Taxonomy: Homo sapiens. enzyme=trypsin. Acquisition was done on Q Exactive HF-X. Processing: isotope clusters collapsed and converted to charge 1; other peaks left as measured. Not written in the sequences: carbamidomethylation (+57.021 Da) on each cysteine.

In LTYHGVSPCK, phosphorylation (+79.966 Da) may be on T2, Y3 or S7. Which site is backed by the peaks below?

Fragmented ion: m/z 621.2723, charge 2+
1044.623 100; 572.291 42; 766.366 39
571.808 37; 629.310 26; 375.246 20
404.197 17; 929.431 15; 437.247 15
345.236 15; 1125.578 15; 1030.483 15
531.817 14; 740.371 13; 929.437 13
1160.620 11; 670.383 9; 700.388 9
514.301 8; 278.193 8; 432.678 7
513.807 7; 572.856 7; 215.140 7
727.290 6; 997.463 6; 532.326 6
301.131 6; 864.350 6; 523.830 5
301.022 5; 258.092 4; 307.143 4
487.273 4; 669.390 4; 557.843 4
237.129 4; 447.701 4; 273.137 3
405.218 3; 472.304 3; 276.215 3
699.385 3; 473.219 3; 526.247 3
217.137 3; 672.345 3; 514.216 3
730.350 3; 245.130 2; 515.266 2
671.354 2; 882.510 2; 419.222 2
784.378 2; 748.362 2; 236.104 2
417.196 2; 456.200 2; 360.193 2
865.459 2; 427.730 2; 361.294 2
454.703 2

S7 is the site: LTYHGVS[Phospho]PCK. The ions y7^2+ at 432.678, y6 at 727.290 and y7 at 864.350 fit S7 and not Y3. The ion evidence from b2 at 215.140, y7^2+ at 432.678 and y6 at 727.290 matches a modified S7 and not a modification on T2.

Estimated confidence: 99%
Fragment assignments:
y2	307.14
y3	404.20
y6	727.29
y7	864.35
y7^2+	432.68
y8^2+	514.22
b2	215.14
b4	515.27
b5	572.29
b6	671.35
y4-H3PO4	473.22
y6-H3PO4	629.31
y7-H3PO4	766.37
y8-H3PO4	929.43
y9-H3PO4	1030.48
b3-H2O	360.19
b7-H3PO4	740.37
b8-H3PO4^2+	419.22
b9-H3PO4	997.46
a4	487.27